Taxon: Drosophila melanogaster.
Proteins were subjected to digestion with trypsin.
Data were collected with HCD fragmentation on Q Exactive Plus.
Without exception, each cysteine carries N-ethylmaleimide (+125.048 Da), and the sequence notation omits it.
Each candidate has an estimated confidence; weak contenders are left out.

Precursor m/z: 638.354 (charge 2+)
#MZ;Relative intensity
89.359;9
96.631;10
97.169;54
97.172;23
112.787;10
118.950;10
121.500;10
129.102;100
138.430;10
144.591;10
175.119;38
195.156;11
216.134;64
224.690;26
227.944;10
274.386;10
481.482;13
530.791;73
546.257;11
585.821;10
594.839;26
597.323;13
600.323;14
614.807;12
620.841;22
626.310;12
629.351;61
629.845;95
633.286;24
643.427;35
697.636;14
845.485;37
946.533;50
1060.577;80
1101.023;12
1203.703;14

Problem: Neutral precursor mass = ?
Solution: The calculation (m/z − 1.00728) × 2 returns 1274.693 Da.

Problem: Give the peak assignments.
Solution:
y1 +R	175.119
y5	643.427
y7 +SD	845.485
y8 +T	946.533
y9 +N	1060.577
y9++	530.791
y10++ +K	594.839
b2 +SK	216.134
b6	633.286
parent-H2O++	629.351
parent-NH3++	629.845

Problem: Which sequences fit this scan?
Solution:
1. SKNTSDKNIIR (high, 99%)

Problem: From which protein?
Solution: Protein unc-13 homolog 4B (stac, Q9VBY8), residues 462 to 472.

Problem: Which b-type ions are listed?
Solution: b2 and b6.

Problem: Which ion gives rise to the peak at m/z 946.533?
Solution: m/z 946.533 corresponds to y8, i.e. the last 8 residues (TSDKNIIR), charge 1+.

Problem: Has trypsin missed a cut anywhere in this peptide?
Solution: 2, on the C-terminal side of K2 and K7.